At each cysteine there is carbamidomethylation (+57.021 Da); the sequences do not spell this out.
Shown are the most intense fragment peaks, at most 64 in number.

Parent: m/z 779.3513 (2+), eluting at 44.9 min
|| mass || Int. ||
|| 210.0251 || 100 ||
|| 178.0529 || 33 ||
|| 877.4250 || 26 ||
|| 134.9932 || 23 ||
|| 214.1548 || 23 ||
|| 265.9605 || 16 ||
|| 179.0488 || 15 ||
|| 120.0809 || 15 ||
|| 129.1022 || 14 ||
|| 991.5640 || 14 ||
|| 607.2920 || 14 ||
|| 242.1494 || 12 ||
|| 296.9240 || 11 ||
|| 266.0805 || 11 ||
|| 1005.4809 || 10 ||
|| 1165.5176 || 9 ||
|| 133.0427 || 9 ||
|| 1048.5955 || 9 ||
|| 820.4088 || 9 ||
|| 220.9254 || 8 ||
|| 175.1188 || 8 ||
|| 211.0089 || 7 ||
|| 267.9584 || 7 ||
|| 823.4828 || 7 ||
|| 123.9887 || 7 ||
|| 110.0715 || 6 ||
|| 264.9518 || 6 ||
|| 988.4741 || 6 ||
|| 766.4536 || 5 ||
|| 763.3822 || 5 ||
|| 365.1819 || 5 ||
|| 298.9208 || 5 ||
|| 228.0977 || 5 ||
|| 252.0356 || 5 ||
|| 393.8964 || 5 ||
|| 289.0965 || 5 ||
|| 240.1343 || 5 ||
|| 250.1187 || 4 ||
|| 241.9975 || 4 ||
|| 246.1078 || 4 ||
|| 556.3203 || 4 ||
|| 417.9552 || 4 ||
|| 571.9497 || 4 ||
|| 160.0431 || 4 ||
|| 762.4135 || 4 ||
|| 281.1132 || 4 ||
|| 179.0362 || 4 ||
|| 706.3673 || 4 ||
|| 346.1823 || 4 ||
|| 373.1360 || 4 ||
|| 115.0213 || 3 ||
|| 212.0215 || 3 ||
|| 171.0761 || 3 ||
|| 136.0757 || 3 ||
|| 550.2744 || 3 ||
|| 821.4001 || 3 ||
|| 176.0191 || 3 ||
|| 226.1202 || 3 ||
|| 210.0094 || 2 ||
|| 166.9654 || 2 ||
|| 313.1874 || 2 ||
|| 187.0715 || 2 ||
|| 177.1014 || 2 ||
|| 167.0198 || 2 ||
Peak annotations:
* 175.1188 = y1+ +R
* 346.1823 = y4+ +GGG
* 550.2744 = y6+ +GF
* 607.2920 = y7+ +G
* 706.3673 = y8+ +V
* 763.3822 = y9+ +G
* 820.4088 = y10+ +G
* 877.4250 = y11+ +G
* 1005.4809 = y12+ +Q
* 1165.5176 = y13+ +C
* 246.1078 = b3+ +TSG
* 171.0761 = b2-H2O+
* 228.0977 = b3-H2O+
* 120.0809 = imm F
* 133.0427 = imm C(cam)
Interpretation: TSGFCQGGGVGGFGGGR, 90%
Modifications: only the fixed ones; Formula: C64H96N22O22S; Calculated mass: 1556.6790 Da; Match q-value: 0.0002; From protein: Keratin, type II cytoskeletal 1b (KRT77, Q7Z794); Position in protein: 79-95; Organism: Homo sapiens; Precursor neutral mass: 1556.688 Da; Termini: one end was not made by the enzyme; Stretches of unproven order: T1-G3, G12-F13

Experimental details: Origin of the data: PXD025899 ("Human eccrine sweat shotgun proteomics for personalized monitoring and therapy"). Species of origin: Homo sapiens. Recorded for this sample: run type: pooled QC. The proteins were cleaved with trypsin. Spectra from Q Exactive Plus, fragmentation method HCD.